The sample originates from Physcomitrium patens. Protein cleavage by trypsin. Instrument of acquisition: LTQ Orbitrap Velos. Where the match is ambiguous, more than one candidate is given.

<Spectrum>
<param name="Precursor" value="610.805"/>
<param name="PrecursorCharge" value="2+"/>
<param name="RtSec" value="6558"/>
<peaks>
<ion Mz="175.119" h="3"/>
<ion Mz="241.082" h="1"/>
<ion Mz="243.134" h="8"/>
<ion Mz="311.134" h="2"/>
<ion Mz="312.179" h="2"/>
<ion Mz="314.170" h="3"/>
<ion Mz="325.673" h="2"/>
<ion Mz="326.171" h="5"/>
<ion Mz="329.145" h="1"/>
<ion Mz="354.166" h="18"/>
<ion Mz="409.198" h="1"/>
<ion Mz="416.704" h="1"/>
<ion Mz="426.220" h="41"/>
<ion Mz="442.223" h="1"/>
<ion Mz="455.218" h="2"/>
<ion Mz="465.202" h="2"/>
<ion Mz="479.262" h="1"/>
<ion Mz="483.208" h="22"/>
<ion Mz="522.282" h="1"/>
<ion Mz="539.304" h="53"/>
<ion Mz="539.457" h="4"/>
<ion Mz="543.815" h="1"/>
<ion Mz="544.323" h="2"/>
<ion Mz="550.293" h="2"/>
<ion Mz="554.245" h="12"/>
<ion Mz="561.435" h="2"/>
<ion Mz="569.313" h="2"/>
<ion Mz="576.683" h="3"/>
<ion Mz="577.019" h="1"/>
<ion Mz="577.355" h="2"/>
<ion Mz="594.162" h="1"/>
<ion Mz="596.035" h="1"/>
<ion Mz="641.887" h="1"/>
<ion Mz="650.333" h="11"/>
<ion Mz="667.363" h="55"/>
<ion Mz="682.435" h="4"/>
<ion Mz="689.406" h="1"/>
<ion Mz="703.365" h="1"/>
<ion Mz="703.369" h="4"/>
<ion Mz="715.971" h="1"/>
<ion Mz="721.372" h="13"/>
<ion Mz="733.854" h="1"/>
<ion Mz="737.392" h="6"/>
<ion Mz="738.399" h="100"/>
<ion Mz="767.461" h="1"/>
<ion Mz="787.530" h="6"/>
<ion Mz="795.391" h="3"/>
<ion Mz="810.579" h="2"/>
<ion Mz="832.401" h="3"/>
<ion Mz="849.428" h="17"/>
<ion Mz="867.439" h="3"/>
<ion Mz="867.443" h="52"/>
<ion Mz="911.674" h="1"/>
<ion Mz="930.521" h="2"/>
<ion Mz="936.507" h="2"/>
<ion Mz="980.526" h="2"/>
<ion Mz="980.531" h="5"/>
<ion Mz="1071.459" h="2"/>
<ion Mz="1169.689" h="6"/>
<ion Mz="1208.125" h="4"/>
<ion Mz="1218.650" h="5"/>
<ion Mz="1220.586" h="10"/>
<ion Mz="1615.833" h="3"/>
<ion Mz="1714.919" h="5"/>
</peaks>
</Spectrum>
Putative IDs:
#1 [Gln->pyro-Glu]-QELEAQLGGHR (very high, 99%)
PTMs: cyclisation to pyroglutamate on the N-terminus | Intensity explained: 80% | Protein match: Uncharacterized protein (PHYPA_017481, A0A2K1JM83) | Residues: 220-230 | Organism: Physcomitrium patens | Order not fixed by the main ion series: Q1-E2
Peak annotations:
- y1, 175.119
- y2, 312.179
- y4, 426.220
- y5, 539.304
- y6, 667.363
- y7, 738.399
- y8, 867.443
- y9, 980.526
- b2, 241.082
- b3, 354.166
- b4, 483.208
- b5, 554.245
- b7, 795.391
- y4-NH3, 409.198
- y5-NH3, 522.282
- y6-NH3, 650.333
- y6-NH3++, 325.673
- y7-NH3, 721.372
- y8-H2O, 849.428
- b4-H2O, 465.202
- a3, 326.171
- internal-EL, 243.134
- internal-EAQ-H2O, 311.134
- internal-LEA, 314.170
- internal-EAQ, 329.145